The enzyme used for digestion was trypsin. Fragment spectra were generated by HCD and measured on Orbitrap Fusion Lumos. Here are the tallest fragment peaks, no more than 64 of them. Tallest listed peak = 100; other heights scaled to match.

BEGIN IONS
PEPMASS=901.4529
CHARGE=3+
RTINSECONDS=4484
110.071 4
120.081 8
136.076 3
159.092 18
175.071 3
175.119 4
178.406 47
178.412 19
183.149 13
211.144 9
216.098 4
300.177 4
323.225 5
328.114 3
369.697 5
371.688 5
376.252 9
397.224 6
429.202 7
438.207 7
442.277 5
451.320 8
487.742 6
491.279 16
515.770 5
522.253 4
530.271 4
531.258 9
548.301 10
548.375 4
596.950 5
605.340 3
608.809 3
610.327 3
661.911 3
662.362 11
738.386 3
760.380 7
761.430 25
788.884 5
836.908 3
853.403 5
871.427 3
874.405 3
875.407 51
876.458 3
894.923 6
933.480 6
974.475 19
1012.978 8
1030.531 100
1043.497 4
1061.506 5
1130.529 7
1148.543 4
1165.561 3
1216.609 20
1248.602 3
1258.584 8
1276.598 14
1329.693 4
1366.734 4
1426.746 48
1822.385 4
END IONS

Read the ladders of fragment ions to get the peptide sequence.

The precursor at m/z 901.4529, charge 3+, has a neutral mass of 2701.337 Da.

We read the y series from the C-terminus, starting from water plus a proton (19.018):
y1 175.119: +156.101 = R
y? 442.277: +267.158 = an open gap
y? 605.340: +163.063 = Y
y? 662.362: +57.022 = G
y? 761.430: +99.068 = V
y? 876.458: +115.028 = D
y? 933.480: +57.022 = G
y? 1030.531: +97.051 = P
y? 1216.609: +186.078 = W
y? 1329.693: +113.084 = L/I
y? 1426.746: +97.053 = P
Subtracting the last y ion from MH+: 1275.60 = an open gap

Beginning at a proton (1.007), read the b ions from the N-terminus:
b1 376.252: +375.245 = A with the terminal +304.21
b2 491.279: +115.027 = D
b3 548.301: +57.022 = G
b5 760.380: +212.079 = a gap consistent with D + P
b6 875.407: +115.027 = D
b7 974.475: +99.068 = V
b8 1061.506: +87.031 = S
b9 1148.543: +87.037 = S
b10 1276.598: +128.055 = Q

These singly charged ions give only part of the sequence: [+304.2071]-ADG[gap 212.079]DVSSQPLWPGDVGY[gap 267.158]R. I and L are not distinguished.

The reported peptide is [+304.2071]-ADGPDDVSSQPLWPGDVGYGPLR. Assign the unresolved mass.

212.079 Da is PD, whose residues add up to 212.080.
267.158 Da is GPL, whose residues add up to 267.158.
Whole peptide: calculated 2701.331 Da, measured 2701.337.

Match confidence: near certain
Identified fragments: Y immonium 136.08, W immonium 159.09, int SS 175.07, y1 175.12, int PL-28 183.15, int PL 211.14, int SQ 216.10, int PDD 328.11, b1 376.25, int PLW 397.22, y4 442.28, b2 491.28, y10(2+) 515.77, b3 548.30, y5 605.34, y11(2+) 608.81, y6 662.36, b5 760.38, y7 761.43, b6 875.41, y8 876.46, y9 933.48, b7 974.48, y10 1030.53, b8-18 1043.50, b8 1061.51, b9-18 1130.53, b9 1148.54, y11 1216.61, a10 1248.60, b10-18 1258.58, b10 1276.60, y12 1329.69, y13 1426.75